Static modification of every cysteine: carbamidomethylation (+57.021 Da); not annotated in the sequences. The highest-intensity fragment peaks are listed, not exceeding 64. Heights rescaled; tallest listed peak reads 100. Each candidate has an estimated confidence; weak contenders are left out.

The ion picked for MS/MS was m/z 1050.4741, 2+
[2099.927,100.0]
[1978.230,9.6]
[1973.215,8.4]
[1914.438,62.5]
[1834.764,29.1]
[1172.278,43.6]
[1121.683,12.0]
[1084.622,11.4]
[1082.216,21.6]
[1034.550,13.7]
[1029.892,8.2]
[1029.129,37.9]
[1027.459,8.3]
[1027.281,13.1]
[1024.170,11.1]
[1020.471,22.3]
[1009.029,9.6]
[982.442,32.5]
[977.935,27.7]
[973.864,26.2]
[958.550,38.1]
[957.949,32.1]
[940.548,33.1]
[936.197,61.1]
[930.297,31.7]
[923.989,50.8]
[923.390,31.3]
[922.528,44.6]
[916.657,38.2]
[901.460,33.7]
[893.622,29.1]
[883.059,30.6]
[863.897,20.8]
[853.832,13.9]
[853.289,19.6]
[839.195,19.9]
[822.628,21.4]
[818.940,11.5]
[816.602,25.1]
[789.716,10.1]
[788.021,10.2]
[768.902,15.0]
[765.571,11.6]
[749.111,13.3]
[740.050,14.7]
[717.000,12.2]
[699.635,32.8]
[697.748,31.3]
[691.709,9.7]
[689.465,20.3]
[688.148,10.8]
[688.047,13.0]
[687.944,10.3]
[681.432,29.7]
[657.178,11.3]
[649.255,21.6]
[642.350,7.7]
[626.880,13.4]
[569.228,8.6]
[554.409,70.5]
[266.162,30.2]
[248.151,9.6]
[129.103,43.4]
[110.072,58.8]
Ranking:
1. HKPAESQQQAAETEGSCNK, about even, 60%
2. none of these, about even, 40%
Precursor neutral mass: 2098.934 Da
Fragment matches: 1834.764 y17; 266.162 b2; 129.103 y1-H2O; 248.151 b2-H2O; 110.072 imm. H

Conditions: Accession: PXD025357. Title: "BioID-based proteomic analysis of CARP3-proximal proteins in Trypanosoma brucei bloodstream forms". Taxon: Trypanosoma brucei. Conditions of this sample: material: cells; time: bloodstream form. Cleavage enzyme: trypsin. The spectra were recorded on Q Exactive. Fragment peaks have been charge-reduced to 1+ wherever their charge could be determined.